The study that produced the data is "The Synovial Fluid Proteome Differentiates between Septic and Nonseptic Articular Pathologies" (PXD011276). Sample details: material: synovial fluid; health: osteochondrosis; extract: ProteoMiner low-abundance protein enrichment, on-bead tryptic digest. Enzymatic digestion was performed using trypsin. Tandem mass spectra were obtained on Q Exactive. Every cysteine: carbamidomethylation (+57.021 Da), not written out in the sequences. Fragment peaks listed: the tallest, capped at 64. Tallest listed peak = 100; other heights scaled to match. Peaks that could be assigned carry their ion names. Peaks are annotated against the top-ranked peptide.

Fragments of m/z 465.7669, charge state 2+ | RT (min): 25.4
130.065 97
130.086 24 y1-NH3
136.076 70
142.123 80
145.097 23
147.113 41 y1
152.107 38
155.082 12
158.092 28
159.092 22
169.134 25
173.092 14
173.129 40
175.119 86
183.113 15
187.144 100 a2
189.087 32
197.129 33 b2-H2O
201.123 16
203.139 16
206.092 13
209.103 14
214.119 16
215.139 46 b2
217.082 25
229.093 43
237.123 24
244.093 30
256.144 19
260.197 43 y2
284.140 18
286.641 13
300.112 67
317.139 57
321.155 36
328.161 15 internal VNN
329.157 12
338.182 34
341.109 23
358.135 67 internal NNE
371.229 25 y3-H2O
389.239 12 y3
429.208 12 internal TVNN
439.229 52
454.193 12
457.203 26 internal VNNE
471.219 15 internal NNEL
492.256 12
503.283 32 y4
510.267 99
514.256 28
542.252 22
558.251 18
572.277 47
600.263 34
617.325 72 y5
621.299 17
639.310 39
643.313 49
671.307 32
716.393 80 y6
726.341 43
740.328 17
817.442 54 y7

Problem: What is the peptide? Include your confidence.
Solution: LTVNNELK
Confidence in the match: near certain, 99%
Probable co-eluting peptide: CRPWASEATYR, charge 3, m/z 466.22; its peaks: y1 175.119, b2 317.139, y2 338.182, y3 439.229, y4 510.267, y5 639.310, b5 671.307, y6 726.341